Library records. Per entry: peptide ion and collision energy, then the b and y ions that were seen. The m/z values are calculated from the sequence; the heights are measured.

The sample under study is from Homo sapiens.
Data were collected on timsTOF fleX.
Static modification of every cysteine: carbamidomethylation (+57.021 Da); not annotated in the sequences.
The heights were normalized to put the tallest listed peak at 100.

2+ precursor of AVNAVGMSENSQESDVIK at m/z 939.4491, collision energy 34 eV
356.193 [91] [b4+]
455.261 [86] [b5+]
474.292 [62] [y4+]
512.283 [100] [b6+]
561.324 [86] [y5+]
643.323 [66] [b7+]
730.355 [65] [b8+]
859.398 [50] [b9+]
973.441 [51] [b10+]
1019.500 [32] [y9+]
1148.543 [65] [y10+]
1235.575 [55] [y11+]
1317.574 [67] [b13+]
1366.615 [49] [y12+]
1423.637 [52] [y13+]
1522.705 [60] [y14+]

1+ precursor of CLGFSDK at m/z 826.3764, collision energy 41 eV
331.143 [55] [b3+]
478.212 [100] [b4+]
496.240 [8] [y4+]
553.262 [36] [y5+]
565.244 [54] [b5+]
680.271 [40] [b6+]

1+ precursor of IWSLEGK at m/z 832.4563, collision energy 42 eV
300.171 [37] [b2+]
333.177 [41] [y3+]
387.203 [49] [b3+]
446.261 [100] [y4+]
500.287 [31] [b4+]
533.293 [54] [y5+]

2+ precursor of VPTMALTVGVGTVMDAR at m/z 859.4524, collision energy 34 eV
429.217 [100] [b4+]
613.338 [47] [b6+]
692.340 [70] [y6+]
714.385 [55] [b7+]
749.361 [23] [y7+]
848.429 [53] [y8+]
870.475 [46] [b9+]
905.451 [43] [y9+]
969.544 [51] [b10+]
1004.519 [54] [y10+]
1026.565 [24] [b11+]
1105.567 [60] [y11+]
1218.651 [47] [y12+]

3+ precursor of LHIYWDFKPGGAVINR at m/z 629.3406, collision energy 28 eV
251.150 [59] [b2+]
364.234 [61] [b3+]
587.322 [97] [y11++]
629.324 [47] [b10++]
629.373 [47] [y6+]
799.430 [71] [b14++]
818.436 [100] [y14++]
828.404 [64] [b6+]

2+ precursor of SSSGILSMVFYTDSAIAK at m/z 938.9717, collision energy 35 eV
432.209 [100] [b5+]
545.293 [66] [b6+]
604.330 [55] [y6+]
632.325 [49] [b7+]
705.378 [34] [y7+]
763.365 [21] [b8+]
862.434 [91] [b9+]
868.441 [44] [y8+]
1009.502 [53] [b10+]
1015.509 [75] [y9+]
1114.578 [11] [y10+]
1172.566 [55] [b11+]
1245.618 [32] [y11+]
1273.613 [58] [b12+]
1332.650 [31] [y12+]
1445.734 [41] [y13+]
1659.793 [69] [b16+]

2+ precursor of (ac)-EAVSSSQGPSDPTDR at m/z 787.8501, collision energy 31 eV
488.246 [42] [y4+]
516.230 [40] [b5+]
603.262 [54] [b6+]
603.273 [63] [y5+]
787.358 [81] [y7+]
788.342 [100] [b8+]